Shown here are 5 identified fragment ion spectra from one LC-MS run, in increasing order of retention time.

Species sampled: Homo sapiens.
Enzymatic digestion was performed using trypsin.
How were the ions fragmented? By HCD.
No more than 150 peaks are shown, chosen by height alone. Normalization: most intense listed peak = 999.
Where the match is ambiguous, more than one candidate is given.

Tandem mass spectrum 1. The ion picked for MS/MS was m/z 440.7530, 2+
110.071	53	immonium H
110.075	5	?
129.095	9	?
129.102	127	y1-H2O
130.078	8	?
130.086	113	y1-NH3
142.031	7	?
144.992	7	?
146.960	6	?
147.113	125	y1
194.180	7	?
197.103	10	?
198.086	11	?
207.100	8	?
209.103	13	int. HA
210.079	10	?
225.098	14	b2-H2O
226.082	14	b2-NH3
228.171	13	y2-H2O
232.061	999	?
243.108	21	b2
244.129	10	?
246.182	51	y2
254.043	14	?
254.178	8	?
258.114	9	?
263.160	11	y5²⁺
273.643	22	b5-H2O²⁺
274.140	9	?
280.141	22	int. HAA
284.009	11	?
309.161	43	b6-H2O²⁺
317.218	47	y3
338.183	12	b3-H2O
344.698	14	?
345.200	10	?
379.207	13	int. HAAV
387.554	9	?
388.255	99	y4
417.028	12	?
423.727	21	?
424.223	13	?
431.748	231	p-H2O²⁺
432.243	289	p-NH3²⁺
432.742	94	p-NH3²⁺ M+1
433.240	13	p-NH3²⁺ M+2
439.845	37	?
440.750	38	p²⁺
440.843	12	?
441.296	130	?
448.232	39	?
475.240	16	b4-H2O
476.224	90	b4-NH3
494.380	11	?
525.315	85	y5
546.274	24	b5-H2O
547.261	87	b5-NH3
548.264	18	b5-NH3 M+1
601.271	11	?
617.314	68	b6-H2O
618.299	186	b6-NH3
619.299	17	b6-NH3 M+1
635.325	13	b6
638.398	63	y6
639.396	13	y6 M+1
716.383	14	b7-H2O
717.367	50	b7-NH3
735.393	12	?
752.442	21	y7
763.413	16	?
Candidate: QNLHAAVK, probability 0.99
Modified residues: none; Organism: Homo sapiens

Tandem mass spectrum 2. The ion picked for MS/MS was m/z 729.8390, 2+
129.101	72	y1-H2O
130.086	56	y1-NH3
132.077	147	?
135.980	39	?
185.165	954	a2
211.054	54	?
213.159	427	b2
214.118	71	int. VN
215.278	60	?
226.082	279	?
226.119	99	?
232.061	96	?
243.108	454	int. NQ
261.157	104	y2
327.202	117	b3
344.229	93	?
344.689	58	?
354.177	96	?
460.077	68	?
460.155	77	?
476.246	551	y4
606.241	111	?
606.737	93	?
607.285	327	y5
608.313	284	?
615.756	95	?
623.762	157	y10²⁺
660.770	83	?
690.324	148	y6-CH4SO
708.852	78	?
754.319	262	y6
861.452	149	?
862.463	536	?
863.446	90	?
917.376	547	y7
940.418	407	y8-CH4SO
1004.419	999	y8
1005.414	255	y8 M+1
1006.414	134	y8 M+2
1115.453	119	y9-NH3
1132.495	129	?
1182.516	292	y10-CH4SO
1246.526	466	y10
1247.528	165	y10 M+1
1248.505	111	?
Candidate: LVNQSYM(+15.99)MSQNK, probability 0.95
Modified residues: oxidation on M7; Organism: Homo sapiens

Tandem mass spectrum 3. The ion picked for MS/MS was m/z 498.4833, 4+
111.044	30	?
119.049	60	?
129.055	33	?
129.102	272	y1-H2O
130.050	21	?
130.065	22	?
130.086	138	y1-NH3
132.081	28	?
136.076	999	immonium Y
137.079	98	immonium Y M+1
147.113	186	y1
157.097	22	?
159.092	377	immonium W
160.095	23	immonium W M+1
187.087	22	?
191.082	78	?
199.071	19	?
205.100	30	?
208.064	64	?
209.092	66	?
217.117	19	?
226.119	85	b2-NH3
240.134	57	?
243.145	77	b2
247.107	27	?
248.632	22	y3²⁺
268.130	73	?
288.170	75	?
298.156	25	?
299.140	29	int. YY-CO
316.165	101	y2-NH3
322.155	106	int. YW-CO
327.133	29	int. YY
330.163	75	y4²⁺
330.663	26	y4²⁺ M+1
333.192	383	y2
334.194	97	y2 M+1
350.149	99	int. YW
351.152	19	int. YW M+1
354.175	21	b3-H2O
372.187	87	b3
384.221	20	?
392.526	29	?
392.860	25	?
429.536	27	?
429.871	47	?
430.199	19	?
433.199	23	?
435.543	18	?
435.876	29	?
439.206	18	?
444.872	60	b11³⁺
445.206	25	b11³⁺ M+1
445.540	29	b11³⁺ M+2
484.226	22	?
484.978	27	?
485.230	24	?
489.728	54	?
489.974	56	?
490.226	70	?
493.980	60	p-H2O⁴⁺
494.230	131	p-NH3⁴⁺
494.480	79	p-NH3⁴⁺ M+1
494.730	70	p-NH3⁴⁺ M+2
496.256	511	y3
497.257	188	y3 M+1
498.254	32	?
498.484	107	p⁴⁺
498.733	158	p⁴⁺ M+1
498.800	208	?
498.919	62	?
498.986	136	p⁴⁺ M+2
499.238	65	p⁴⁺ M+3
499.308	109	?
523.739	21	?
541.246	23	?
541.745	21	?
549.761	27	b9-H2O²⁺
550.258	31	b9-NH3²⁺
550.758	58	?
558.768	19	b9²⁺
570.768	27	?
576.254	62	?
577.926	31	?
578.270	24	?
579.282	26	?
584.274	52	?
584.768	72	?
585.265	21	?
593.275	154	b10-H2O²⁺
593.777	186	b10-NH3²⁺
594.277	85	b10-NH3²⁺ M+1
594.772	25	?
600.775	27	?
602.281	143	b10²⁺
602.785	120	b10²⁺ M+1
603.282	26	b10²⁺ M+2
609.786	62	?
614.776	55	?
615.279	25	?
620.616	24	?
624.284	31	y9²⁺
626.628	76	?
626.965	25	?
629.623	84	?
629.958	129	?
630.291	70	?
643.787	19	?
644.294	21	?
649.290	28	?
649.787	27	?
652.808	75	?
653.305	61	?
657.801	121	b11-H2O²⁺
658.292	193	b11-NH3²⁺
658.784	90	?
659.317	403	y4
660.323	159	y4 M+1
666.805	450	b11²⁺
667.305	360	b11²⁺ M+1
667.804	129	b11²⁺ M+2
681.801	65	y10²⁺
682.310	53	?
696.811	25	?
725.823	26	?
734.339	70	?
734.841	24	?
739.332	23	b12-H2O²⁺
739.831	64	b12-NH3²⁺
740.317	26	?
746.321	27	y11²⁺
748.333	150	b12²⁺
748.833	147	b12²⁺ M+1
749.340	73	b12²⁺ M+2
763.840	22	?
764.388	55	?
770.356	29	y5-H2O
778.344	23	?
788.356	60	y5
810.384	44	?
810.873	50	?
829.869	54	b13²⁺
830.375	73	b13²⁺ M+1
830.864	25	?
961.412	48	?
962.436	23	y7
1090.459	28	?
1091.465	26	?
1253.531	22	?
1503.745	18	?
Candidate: NKEKEDRESSEYYWK, probability 0.99
Modified residues: none; Organism: Homo sapiens

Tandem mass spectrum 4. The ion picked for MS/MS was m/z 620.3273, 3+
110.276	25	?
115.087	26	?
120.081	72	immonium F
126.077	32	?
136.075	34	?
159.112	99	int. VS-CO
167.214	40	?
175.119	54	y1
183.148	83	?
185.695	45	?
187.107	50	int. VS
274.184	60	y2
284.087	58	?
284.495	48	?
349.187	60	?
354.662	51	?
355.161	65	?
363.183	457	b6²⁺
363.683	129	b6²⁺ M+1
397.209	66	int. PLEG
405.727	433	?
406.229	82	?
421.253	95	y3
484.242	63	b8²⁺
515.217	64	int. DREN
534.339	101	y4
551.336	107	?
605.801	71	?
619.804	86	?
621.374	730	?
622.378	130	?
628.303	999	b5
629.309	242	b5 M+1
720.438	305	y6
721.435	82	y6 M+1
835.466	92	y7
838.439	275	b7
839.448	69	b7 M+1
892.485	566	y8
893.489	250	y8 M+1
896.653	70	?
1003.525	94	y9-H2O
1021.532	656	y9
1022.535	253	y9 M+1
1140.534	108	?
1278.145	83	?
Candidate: LDRENPLEGDVSIFVR, probability 0.99
Modified residues: none; Organism: Homo sapiens

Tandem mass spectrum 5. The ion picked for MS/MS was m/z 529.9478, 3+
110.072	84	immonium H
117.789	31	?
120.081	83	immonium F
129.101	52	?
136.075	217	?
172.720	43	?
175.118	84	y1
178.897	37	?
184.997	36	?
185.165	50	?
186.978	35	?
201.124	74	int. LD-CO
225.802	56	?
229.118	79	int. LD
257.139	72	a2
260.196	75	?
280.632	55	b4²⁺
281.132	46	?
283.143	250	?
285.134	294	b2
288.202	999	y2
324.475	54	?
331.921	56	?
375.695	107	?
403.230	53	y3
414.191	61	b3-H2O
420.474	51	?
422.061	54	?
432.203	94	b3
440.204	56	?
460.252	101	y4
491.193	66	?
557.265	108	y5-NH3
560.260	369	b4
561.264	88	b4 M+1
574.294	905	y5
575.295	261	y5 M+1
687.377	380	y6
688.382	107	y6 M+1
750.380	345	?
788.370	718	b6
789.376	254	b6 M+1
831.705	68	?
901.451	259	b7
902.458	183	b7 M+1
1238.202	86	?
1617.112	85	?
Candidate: HFFQLDLLNGDLR, probability 0.99
Modified residues: none; Organism: Homo sapiens